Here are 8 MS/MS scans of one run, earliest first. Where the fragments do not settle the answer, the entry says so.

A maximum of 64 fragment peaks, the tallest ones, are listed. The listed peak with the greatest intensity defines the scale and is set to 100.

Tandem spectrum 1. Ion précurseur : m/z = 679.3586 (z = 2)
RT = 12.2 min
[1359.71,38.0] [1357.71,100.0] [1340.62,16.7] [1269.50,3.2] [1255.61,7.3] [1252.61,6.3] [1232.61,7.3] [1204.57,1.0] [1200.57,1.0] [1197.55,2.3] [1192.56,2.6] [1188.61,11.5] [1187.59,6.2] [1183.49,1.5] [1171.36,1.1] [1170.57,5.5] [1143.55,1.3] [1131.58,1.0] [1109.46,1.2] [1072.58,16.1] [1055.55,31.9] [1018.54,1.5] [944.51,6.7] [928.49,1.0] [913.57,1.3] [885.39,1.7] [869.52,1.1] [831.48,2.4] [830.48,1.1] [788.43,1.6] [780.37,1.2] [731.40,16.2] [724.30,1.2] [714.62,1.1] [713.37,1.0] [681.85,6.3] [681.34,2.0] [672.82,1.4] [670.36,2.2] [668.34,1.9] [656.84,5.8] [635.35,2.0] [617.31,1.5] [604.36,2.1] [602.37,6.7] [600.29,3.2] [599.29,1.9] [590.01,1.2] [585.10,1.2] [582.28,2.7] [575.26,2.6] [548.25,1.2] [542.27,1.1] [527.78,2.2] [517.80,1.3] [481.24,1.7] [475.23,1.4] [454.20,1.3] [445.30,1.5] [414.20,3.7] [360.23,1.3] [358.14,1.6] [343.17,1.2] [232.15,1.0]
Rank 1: [Carbamidomethyl]-IDQNVEELKGR
Reliability: highly likely
Other candidates: none close
Formula: C56H96N18O21
Observed mass: 1356.703 Da
Peak annotations: y3+ (360.23); b3+ (414.20); y9-H2O++ (527.78); y5+ (602.37); parent-H2O++ (670.36); y6+ (731.40); y7+ (830.48); b7+ (885.39); y8+ (944.51); y9-NH3+ (1055.55); y9+ (1072.58); y10-NH3+ (1170.57); y10+ (1187.59); parent+ (1357.71)

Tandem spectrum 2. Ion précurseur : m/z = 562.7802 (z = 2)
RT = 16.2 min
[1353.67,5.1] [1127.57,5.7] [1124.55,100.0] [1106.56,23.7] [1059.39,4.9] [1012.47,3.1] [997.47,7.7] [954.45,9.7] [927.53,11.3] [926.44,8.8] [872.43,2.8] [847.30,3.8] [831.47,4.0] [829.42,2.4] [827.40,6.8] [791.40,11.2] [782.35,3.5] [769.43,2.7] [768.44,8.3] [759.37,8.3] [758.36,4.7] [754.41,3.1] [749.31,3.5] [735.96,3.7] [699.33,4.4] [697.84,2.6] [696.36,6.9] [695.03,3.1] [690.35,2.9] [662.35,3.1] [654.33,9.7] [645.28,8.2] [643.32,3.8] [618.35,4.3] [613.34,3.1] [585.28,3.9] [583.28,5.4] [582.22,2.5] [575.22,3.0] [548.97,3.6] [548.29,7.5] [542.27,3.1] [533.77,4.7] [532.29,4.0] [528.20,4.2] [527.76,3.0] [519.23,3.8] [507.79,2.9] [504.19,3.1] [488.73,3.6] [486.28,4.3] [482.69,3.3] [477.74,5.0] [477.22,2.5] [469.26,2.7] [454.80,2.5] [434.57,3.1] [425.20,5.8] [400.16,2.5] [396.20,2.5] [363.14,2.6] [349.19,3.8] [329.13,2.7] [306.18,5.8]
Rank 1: [Carbamidomethyl]-LYHAFSAMK
Reliability: about even
Other candidates: none close
Observed mass: 1123.546 Da
Peak annotations: a2+ (306.18); y3+ (349.19); y7++ (396.20); y8++ (477.74); b4+ (542.27); y5+ (583.28); y6+ (654.33); b6-H2O+ (758.36); y7+ (791.40); y8+ (954.45); parent+ (1124.55)

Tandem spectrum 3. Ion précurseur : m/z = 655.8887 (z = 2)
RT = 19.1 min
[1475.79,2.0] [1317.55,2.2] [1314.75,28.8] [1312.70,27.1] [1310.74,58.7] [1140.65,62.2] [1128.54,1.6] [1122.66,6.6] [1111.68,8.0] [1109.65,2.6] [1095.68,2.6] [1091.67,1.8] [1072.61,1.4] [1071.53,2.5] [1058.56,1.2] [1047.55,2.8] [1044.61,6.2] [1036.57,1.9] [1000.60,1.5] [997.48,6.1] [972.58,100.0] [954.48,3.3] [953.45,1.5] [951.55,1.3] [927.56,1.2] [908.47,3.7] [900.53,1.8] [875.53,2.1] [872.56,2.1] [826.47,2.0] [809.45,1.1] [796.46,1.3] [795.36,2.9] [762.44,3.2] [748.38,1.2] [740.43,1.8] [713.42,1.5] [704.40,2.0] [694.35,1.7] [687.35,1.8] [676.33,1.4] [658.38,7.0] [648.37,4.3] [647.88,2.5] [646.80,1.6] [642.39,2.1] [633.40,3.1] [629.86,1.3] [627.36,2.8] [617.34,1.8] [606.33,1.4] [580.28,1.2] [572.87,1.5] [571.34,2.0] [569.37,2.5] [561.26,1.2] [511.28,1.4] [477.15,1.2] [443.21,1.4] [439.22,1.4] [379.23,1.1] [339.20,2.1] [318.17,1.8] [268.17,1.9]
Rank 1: GLPAPIEK[Carbamidomethyl]TISK
Reliability: more likely than not
Other candidates: none close
Observed mass: 1309.763 Da
Peak annotations: b3+ (268.17); b4+ (339.20); int. LPAP (379.23); y5+ (633.40); y6+ (762.44); y7+ (875.53); y8+ (972.58); y10-H2O+ (1122.66); y10+ (1140.65)

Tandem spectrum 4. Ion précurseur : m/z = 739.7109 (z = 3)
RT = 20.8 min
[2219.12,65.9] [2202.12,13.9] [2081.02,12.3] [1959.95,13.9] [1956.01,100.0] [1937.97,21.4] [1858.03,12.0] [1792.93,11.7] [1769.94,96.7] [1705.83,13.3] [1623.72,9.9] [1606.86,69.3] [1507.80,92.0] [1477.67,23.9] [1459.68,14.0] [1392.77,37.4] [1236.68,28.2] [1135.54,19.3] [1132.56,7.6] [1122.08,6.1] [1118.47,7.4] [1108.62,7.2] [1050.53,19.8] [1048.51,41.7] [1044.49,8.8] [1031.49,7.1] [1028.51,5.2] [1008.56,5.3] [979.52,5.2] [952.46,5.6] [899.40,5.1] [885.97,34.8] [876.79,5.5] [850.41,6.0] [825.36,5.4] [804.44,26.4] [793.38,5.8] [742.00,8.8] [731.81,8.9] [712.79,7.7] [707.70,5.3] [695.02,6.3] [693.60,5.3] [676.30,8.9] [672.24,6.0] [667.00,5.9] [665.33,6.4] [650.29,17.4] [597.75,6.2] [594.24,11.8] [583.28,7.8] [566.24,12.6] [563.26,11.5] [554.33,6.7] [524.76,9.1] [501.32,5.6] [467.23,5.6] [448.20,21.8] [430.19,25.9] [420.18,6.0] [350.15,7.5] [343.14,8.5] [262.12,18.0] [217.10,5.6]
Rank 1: FNWYVDGVEVH[Carbamidomethyl]NAKTKPR
Reliability: about even
Other candidates: FNWYVDGVEVHNAK[Carbamidomethyl]TKPR - less likely
Too few site-determining ions to place the modification firmly.
Observed mass: 2216.111 Da
Peak annotations for the first candidate: b2+ (262.12); int. WY (350.15); b3-H2O+ (430.19); b3+ (448.20); y4+ (501.32); y9++ (554.33); b4-NH3+ (594.24); b6+ (825.36); b14-NH3++ (850.41); y8+ (1008.56); y10+ (1236.68); y12+ (1392.77); y13+ (1507.80); y14+ (1606.86); y15+ (1769.94); y16-H2O+ (1937.97); y16+ (1956.01)

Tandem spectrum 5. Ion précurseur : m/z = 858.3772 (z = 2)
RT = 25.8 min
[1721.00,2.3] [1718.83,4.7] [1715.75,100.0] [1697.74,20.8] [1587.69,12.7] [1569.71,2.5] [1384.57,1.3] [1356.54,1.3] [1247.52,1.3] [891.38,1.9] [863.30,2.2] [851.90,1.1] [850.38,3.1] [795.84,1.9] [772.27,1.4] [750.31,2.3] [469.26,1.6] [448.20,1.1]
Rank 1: FNWYVDGVEVHNAK plus a calcium ion in place of two protons (+37.947 Da), site not determined
Reliability: about even
Other candidates: none close
Observed mass: 1714.740 Da
Peak annotations: b3+ (448.20); y4+ (469.26); b6+ (863.30); b10+ (1247.52); b11+ (1384.57); parent+ (1715.75)

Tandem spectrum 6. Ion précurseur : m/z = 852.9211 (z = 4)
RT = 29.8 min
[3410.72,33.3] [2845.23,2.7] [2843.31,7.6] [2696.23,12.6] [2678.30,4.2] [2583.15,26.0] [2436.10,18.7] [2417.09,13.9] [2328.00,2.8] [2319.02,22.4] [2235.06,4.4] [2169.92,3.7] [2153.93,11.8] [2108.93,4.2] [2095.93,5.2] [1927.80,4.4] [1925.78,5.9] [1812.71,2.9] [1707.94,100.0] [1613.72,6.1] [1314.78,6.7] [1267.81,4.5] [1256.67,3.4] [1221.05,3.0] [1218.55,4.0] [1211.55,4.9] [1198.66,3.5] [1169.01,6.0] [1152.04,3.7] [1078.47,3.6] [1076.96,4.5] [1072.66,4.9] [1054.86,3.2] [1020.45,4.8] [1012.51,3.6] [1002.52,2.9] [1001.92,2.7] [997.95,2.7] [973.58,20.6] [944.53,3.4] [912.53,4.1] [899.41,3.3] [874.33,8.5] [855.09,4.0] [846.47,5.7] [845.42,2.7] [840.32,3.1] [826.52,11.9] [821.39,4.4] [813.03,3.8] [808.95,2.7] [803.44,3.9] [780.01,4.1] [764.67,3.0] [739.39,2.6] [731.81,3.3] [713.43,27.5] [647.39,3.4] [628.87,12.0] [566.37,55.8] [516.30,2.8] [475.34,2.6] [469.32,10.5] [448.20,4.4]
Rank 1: VESKYGPPC[Carbamidomethyl]PSC[Carbamidomethyl]PAPEFLGGPSVFLFPPKPK, carrying a sodium ion in place of a proton (+21.982 Da) at an undetermined site
Reliability: about even
Other candidates: none close
Observed mass: 3407.655 Da
Peak annotations: y4+ (469.32); y5+ (566.37); y11++ (628.87); y6+ (713.43); y7+ (826.52); y8+ (973.58); y9+ (1072.66); b20++ (1076.96); b22++ (1169.01); b23++ (1218.55); b17+ (1925.78); b19+ (2095.93); b22-H2O+ (2319.02); b23+ (2436.10); b24+ (2583.15); b25+ (2696.23); b26+ (2843.31)

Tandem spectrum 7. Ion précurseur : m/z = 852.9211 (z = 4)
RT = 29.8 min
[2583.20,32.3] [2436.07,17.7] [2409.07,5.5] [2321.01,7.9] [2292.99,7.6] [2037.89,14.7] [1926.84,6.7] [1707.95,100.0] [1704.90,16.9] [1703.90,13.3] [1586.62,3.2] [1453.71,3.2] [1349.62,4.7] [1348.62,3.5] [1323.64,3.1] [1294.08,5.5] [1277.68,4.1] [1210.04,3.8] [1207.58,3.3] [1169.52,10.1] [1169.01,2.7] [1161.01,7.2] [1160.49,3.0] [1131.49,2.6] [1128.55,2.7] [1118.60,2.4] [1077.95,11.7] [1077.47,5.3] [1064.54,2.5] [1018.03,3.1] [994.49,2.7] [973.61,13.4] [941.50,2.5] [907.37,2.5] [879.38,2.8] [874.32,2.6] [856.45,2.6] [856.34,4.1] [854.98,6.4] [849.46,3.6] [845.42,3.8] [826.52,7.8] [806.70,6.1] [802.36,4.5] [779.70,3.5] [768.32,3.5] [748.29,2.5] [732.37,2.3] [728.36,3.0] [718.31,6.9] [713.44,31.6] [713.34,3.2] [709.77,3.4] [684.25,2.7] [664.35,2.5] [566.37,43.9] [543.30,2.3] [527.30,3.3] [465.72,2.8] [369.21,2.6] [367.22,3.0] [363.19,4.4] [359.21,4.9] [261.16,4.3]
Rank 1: none found
Observed mass: 3407.655 Da

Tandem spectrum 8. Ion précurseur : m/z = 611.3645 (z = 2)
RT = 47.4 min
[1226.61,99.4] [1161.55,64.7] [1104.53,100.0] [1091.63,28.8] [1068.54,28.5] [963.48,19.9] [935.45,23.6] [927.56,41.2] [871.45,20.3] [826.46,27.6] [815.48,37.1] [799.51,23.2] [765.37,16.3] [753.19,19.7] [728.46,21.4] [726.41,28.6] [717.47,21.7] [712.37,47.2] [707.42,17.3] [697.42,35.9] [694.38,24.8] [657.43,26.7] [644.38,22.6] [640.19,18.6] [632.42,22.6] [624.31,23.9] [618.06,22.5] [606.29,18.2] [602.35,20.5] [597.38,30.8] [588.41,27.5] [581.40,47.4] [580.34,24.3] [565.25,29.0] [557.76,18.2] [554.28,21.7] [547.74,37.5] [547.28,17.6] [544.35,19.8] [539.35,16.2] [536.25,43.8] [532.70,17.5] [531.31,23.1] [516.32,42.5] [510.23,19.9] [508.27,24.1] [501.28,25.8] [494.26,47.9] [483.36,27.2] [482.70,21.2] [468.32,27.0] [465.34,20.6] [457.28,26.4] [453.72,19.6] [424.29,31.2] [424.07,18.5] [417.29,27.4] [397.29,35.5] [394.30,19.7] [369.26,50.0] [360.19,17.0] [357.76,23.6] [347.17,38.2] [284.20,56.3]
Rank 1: ALVLIAFAQYL
Reliability: almost certain
Other candidates: none close
Formula: C61H96N12O14
Observed mass: 1220.714 Da
Peak annotations: b3+ (284.20); b4+ (397.29); y4+ (494.26); b6+ (581.40); parent-H2O++ (602.35); y5-NH3+ (624.31); y6+ (712.37); b7+ (728.46); b8+ (799.51); b9+ (927.56)

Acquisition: The sample was prepared from Homo sapiens. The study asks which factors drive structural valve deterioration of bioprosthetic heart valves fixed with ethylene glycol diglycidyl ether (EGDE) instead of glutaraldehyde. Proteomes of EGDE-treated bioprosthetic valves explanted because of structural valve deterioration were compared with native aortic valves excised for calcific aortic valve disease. Leaflet tissue homogenised in T-PER with protease inhibitors, acetone precipitation, urea, DTT/iodoacetamide, trypsin digestion, C18 ZipTip desalting; nanoUHPLC C18 (Bruker Fifteen column), timsTOF Pro DDA-PASEF, positive mode. Digest: trypsin.